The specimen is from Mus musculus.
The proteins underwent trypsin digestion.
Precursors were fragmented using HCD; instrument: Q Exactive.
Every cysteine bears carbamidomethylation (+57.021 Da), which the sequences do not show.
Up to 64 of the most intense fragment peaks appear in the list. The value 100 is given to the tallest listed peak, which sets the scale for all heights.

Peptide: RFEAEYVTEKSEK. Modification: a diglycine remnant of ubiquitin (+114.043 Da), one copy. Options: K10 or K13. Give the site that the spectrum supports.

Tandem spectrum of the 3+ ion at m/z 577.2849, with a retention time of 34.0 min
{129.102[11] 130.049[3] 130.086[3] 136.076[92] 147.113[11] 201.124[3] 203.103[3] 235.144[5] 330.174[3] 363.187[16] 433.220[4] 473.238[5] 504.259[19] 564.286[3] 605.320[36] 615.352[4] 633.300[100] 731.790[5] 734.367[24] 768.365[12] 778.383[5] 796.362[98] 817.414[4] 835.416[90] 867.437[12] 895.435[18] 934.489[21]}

The modification is assigned to K10: RFEAEYVTEK(+114.04)SEK. y1 at 147.113 and y3 at 363.187 can be matched with the modification on K10, but not with it on K13.

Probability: 99%
Assignments: y1-18 (129.102) | y1-17 (130.086) | immonium Y (136.076) | y1 (147.113) | int. VT (201.124) | y3 (363.187) | b3 (433.220) | int. TEK(+114.04) (473.238) | b4 (504.259) | y4 (605.320) | b5 (633.300) | y5 (734.367) | a6 (768.365) | b6 (796.362) | y6 (835.416) | a7 (867.437) | b7 (895.435) | y7 (934.489)